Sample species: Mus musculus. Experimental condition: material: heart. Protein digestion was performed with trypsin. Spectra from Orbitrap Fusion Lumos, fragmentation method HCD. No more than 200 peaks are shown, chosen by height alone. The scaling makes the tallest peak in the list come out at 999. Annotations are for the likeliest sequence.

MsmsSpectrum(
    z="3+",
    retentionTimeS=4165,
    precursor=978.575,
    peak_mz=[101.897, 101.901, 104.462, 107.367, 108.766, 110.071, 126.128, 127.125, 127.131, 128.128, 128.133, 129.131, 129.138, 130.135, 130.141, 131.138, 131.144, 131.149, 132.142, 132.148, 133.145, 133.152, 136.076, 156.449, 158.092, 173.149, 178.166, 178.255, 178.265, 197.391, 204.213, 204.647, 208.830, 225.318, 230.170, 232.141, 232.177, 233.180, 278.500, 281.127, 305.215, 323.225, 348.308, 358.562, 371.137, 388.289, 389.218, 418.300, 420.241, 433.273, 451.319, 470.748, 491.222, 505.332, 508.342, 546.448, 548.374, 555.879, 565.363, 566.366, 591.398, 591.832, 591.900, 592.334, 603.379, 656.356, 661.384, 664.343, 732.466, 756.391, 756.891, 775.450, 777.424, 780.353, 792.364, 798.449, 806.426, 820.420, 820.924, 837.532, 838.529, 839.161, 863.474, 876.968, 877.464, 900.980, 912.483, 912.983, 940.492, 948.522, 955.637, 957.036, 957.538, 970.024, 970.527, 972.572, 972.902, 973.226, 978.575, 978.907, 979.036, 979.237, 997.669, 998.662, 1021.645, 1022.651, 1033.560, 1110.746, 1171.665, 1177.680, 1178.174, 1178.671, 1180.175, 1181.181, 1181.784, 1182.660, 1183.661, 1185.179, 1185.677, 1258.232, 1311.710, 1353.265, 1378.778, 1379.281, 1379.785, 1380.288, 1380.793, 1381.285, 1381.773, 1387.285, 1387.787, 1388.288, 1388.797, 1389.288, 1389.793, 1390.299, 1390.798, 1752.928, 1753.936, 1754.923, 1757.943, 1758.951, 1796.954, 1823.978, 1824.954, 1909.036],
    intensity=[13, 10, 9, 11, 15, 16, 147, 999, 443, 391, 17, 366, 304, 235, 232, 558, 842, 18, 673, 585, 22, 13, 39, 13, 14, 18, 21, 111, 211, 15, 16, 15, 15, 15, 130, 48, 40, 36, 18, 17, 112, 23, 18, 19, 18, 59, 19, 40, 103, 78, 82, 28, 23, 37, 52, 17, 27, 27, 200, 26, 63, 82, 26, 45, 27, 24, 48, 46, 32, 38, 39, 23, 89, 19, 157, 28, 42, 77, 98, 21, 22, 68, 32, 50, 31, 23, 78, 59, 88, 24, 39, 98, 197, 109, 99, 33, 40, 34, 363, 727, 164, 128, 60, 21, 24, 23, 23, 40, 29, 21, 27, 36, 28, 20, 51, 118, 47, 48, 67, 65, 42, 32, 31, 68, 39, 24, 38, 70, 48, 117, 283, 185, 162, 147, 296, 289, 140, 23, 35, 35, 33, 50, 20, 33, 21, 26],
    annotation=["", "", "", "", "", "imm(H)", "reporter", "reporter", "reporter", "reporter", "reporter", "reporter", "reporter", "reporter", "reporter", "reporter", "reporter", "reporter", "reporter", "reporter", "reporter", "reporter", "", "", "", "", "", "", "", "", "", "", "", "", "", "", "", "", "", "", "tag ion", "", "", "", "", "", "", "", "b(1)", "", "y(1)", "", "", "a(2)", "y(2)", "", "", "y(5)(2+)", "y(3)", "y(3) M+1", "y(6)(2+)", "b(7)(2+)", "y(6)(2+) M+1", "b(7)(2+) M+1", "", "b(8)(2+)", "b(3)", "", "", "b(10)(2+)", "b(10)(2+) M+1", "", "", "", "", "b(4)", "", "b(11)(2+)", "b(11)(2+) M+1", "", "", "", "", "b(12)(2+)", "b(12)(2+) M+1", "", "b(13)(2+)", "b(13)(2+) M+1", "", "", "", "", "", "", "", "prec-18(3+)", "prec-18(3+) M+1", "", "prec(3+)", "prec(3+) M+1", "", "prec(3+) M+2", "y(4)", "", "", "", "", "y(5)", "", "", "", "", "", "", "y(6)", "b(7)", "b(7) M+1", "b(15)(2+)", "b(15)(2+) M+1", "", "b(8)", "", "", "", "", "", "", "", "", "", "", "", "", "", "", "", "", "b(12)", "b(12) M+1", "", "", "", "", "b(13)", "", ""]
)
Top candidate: (tmtpro)-DLQHRLDEAEQLALK(tmtpro)GGK(tmtpro) [50%] or (tmtpro)-DLQHRLDEAEQIALK(tmtpro)GGK(tmtpro) [50%]
Neutral mass: 2932.703 Da